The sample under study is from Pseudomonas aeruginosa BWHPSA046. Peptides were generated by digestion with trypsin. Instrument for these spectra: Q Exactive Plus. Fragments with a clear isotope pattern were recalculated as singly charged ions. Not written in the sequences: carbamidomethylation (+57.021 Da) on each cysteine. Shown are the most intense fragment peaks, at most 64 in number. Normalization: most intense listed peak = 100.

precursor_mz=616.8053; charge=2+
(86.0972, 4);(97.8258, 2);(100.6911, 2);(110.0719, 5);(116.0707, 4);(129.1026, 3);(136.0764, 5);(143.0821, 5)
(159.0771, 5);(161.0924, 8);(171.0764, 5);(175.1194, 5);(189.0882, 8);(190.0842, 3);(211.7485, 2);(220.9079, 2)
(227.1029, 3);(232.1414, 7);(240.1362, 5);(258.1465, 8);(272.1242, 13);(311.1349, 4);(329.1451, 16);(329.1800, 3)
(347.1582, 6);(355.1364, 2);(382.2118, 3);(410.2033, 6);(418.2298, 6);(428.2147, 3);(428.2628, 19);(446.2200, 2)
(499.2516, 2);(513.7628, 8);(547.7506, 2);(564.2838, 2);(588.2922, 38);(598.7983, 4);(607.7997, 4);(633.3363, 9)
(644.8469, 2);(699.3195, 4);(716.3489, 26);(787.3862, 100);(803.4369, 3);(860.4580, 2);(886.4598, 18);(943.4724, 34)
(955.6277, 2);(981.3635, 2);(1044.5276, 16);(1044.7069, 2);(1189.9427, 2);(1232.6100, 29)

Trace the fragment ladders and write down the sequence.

Precursor (2+) at m/z 616.8053: neutral mass 1231.596 Da.

Reading from the C-terminal end, the y series starts at water plus a proton (19.018):
y1 175.1194: +156.1016 = R
y2 232.1414: +57.0220 = G
y4 428.2628: +196.1214 = a gap consistent with P + V
y5 588.2922: +160.0294 = C(+57.02)
y6 716.3489: +128.0567 = Q
y7 787.3862: +71.0373 = A
y8 886.4598: +99.0736 = V
y9 943.4724: +57.0126 = G
y10 1044.5276: +101.0552 = T
From the last y ion to the intact peptide (MH+): 188.08 = a gap consistent with G + M, or S + T

Take a proton (1.007) as the start and read the b series from the N-terminus:
b2 189.0882: +188.0809 = a gap consistent with G + M, or S + T
b4 347.1582: +158.0700 = a gap consistent with A + S, or G + T
b5 446.2200: +99.0618 = V

What the steps support is {188.0809}TGVAQC{196.1214}GR; they leave the rest open.

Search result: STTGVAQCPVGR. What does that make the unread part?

188.0809: ST, 188.080 by calculation
196.1214: PV, 196.121 by calculation
Its calculated mass is 1231.598 Da, and the precursor gives 1231.596.

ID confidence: 0.99
Matched peaks: y1 (175.1194) | y2 (232.1414) | y4 (428.2628) | y5 (588.2922) | y6 (716.3489) | y7 (787.3862) | y8 (886.4598) | y9 (943.4724) | y10 (1044.5276) | b2 (189.0882) | b4 (347.1582) | b5 (446.2200) | y6-NH3 (699.3195) | y10-H2O^2+ (513.7628) | y11-H2O^2+ (564.2838) | b2-H2O (171.0764) | b3-H2O (272.1242) | b4-H2O (329.1451) | b5-H2O (428.2147) | b6-H2O (499.2516) | a2 (161.0924) | a5 (418.2298) | p-H2O^2+ (607.7997) | p (1232.6100) | internal TG (159.0771) | internal TGV-H2O (240.1362) | internal TGV (258.1465) | internal TGVA (329.1800)